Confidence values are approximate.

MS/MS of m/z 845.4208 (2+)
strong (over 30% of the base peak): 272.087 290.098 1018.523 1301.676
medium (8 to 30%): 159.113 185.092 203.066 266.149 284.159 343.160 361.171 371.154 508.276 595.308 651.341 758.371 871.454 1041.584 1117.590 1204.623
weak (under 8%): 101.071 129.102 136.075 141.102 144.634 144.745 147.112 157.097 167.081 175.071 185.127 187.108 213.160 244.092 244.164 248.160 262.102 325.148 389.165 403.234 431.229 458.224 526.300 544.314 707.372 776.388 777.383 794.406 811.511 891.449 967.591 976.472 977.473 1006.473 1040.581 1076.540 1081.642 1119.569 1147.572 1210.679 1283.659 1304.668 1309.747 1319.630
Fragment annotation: y1 = 147.112; y2 = 248.160; y4 = 508.276; y5 = 595.308; y6 = 758.371; y7 = 871.454; y8 = 1018.523; y9 = 1117.590; y10 = 1204.623; y11 = 1301.676; y11^2+ = 651.341; b2 = 203.066; b3 = 290.098; b4 = 389.165; y1-H2O = 129.102; y11-H2O = 1283.659; b3-H2O = 272.087; b4-H2O = 371.154; a2 = 175.071; a3 = 262.102; a4 = 361.171; internal-PS-CO = 157.097; internal-SV-CO = 159.113; internal-PS-H2O = 167.081; internal-PS = 185.092; internal-SV = 187.108; internal-SVP-H2O = 266.149; internal-SVP = 284.159; internal-PSVF = 431.229; internal-PSVFL = 544.314; internal-PSVFLY = 707.372; immonium Y = 136.075
Putative peptide: SDSVPSVFLYSPYTK
Probability correct: 99%
Alternative assignments: none
Calculated mass: 1688.8298 Da
Backbone bonds with an ion: 12 of 14
Order not shown by the fragments: S1-D2, P12-Y13

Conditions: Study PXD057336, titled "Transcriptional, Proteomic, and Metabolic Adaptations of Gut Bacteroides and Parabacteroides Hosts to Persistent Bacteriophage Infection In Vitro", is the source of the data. Peptides were generated by digestion with trypsin. Data were collected with HCD fragmentation on Orbitrap Exploris 480.